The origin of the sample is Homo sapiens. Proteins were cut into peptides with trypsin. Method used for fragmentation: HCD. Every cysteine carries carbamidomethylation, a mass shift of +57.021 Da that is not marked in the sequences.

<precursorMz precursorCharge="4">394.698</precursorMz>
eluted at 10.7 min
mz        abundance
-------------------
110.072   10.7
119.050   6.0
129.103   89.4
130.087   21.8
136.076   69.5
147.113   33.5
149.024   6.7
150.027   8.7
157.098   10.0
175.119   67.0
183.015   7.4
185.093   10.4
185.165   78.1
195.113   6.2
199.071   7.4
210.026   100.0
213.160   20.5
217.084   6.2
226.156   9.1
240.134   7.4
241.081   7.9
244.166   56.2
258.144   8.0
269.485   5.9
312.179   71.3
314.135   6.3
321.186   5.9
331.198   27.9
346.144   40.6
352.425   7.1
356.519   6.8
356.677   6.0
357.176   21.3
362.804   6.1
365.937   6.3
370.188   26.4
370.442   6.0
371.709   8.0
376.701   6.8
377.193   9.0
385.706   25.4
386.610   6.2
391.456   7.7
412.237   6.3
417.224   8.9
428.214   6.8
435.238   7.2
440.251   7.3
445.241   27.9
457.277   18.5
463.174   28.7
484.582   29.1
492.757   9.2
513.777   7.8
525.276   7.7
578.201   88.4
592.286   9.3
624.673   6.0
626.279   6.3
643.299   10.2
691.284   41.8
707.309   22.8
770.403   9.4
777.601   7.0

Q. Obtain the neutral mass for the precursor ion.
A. The neutral mass is 1574.763 Da, from (m/z − 1.00728) × 4.

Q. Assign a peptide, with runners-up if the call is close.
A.
1) KKAEPSEVDM[+15.9949]NSPK, probability 99%

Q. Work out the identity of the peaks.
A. y1 = 147.113; y2 = 244.166; y3 = 331.198; y4 = 445.241; y5 = 592.286; y6 = 707.309; b2++ = 129.103; b4 = 457.277; b6++ = 321.186; b7 = 770.403; b7++ = 385.706; b8++ = 435.238; b9++ = 492.757; y1-NH3 = 130.087; y2-H2O = 226.156; y3-H2O++ = 157.098; y4-NH3 = 428.214; b4-NH3 = 440.251; b6-H2O++ = 312.179; b7-H2O++ = 376.701; b7-NH3++ = 377.193; internal EPS = 314.135

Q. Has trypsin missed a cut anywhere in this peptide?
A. The sequence shows 2: after K1 and K2.

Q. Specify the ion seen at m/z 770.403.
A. m/z 770.403 represents b7, namely the first 7 residues (KKAEPSE), charge 1+.

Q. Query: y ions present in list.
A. y1, y2, y3, y4, y5 and y6.